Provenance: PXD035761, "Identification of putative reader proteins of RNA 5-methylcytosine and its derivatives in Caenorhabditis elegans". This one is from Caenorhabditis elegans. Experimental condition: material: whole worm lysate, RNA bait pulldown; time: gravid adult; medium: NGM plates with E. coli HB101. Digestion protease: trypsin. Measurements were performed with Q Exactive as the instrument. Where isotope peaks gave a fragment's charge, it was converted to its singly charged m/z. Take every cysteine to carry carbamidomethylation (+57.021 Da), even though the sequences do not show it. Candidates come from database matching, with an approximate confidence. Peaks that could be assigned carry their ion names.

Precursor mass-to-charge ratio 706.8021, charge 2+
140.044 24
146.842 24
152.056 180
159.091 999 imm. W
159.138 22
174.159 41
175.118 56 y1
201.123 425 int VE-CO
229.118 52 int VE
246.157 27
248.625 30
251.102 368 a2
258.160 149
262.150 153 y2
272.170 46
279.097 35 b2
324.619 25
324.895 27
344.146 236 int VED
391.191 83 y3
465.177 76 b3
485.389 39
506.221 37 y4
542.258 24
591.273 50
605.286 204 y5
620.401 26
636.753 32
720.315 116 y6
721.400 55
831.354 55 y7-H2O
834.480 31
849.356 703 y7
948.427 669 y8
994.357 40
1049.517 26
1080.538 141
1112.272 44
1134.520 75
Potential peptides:
- DYWVEDVDESR (confidence 0.99)
Modified residues: none
Formula: C61H85N15O24
Calculated monoisotopic mass: 1411.5892 Da
Cleavages seen: 9 of 10
Species: Caenorhabditis elegans
Measured neutral mass: 1411.590 Da